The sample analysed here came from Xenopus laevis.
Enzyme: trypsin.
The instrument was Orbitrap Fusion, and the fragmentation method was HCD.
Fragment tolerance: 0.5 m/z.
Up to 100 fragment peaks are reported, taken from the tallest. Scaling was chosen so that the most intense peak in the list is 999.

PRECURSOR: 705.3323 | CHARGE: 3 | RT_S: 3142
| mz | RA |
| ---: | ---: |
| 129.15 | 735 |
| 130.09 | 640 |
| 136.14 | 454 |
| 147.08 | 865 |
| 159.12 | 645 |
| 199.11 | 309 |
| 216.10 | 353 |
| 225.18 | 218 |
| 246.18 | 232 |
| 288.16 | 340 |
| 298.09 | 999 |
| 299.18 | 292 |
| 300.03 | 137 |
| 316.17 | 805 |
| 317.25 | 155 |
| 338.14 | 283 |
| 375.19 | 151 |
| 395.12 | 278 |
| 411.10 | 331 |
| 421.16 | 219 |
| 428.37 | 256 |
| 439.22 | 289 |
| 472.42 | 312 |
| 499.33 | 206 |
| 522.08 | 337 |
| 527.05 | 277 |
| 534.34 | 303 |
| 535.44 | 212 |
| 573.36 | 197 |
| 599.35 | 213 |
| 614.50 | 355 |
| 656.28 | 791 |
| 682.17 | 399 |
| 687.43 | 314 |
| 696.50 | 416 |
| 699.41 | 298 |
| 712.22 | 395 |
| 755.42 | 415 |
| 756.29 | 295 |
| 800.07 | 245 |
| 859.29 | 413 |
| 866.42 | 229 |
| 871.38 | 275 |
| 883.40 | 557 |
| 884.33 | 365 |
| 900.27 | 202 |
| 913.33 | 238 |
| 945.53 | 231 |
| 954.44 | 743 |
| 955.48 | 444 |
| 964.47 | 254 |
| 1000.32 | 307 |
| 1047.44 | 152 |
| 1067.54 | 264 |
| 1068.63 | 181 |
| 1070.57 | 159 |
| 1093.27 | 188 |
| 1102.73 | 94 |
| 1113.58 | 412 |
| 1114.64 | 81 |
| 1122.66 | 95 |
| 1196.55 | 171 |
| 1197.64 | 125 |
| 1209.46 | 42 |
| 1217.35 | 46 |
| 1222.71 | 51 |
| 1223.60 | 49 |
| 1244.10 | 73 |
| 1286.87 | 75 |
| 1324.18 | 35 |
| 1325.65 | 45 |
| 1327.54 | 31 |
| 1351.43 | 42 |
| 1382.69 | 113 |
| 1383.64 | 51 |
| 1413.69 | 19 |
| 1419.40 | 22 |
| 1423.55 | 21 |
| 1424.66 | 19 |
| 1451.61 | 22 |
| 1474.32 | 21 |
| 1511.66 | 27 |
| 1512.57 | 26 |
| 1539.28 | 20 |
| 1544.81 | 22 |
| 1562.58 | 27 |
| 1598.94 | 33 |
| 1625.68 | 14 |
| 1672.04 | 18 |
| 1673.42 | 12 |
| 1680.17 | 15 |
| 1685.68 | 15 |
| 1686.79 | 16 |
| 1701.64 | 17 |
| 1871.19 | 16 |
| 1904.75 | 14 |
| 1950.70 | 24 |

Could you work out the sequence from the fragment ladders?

The precursor has m/z 705.3323 and charge 3+, which gives a neutral mass of 2112.975 Da.

y series from the C-terminal end, starting value H2O + H+ (19.018):
y2 246.18: +227.16 = possibly A + R, or K/Q + V, or L/I + N (order not shown)
y3 375.19: +129.01 = E
y5 599.35: +224.16 = possibly H + S (order not shown)
y6 656.28: +56.93 = G
y7 755.42: +99.14 = V
y8 883.40: +127.98 = K/Q
y9 954.44: +71.04 = A
y10 1067.54: +113.10 = L/I
y11 1196.55: +129.01 = E
y12 1325.65: +129.10 = E
y13 1382.69: +57.04 = G
y14 1511.66: +128.97 = E
y16 1685.68: +174.02 = possibly A + C, or S + S (order not shown)
Beyond the last y ion, up to the whole peptide (MH+): 428.30 = an unresolved gap

b series, N-terminal end first, starting from the mass of a proton (1.007):
b2 316.17: +315.16 = possibly E + W (order not shown)
b? 1047.44: +731.27 = an unresolved gap

Across the two ladders, b 316.17 to the complement of y 1685.68: 113.14 = L/I

That gives <315.16>L<174.02>EGEELA(K/Q)VG<224.16>E<227.16>; these steps do not settle the rest. I and L are not distinguished.

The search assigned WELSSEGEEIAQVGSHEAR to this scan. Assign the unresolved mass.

- WE: calculated 315.122, observed 315.16
- SS: calculated 174.064, observed 174.02
- SH: calculated 224.091, observed 224.16
- AR: calculated 227.138, observed 227.16
The peptide's calculated mass is 2112.971 Da.

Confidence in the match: confident
Peak identities:
- 159.12: Imm-W
- 246.18: y2
- 288.16: a2
- 298.09: b2-H2O
- 316.17: b2
- 375.19: y3
- 395.12: b7^2+
- 534.34: y10^2+
- 599.35: y5
- 656.28: y6
- 699.41: precursor-H2O^3+
- 755.42: y7
- 800.07: y15^2+
- 866.42: y8-NH3
- 883.40: y8
- 884.33: y8 isotope
- 900.27: b8-H2O or y17^2+
- 954.44: y9
- 955.48: y9 isotope
- 964.47: y18^2+
- 1047.44: b9
- 1067.54: y10
- 1068.63: y10 isotope
- 1196.55: y11
- 1197.64: y11 isotope
- 1325.65: y12
- 1382.69: y13
- 1383.64: y13 isotope
- 1511.66: y14
- 1512.57: y14 isotope
- 1685.68: y16
- 1686.79: y16 isotope